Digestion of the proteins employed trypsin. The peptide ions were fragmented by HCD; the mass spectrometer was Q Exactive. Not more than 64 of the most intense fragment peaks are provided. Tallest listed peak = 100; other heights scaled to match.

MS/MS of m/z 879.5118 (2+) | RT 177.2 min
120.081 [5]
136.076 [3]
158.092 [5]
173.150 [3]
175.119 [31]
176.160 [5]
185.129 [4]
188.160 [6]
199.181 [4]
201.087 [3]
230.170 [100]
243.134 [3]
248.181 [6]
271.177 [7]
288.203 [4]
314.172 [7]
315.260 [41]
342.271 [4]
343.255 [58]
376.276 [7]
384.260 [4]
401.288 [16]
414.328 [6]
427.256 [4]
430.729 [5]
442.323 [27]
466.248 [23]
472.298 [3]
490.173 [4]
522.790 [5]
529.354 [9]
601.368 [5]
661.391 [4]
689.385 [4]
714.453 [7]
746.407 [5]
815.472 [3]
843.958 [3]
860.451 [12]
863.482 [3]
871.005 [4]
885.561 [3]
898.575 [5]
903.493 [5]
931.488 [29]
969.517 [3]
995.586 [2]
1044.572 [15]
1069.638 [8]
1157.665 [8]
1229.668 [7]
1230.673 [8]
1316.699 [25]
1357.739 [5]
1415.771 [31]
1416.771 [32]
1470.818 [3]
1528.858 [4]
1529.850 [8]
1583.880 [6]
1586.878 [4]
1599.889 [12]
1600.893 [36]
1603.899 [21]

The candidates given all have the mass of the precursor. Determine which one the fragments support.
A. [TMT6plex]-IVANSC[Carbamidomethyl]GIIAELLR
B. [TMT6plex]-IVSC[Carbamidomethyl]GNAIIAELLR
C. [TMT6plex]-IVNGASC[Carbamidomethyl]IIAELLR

Selected: B, [TMT6plex]-IVSC[Carbamidomethyl]GNAIIAELLR.

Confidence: almost certain
Fragment assignments: y1-NH3+ 158.092; y1+ 175.119; int(AI) 185.129; int(AE) 201.087; intact tag 230.170; int(EL) 243.134; y2-NH3+ 271.177; y2+ 288.203; int(IAE) 314.172; a1+ 315.260; b1+ 343.255; y3-NH3+ 384.260; y3+ 401.288; a2+ 414.328; int(IIAE) 427.256; b2+ 442.323; b3+ 529.354; y5+ 601.368; a4+ 661.391; b4+ 689.385; y6+ 714.453; b5+ 746.407; b6+ 860.451; prec-NH3++ 871.005; y8+ 898.575; a7+ 903.493; b7+ 931.488; y9-NH3+ 995.586; b8+ 1044.572; y10+ 1069.638; b9+ 1157.665; y11+ 1229.668; y11+ M+1 1230.673; y12+ 1316.699; b11+ 1357.739; y13+ 1415.771; y13+ M+1 1416.771; b12+ 1470.818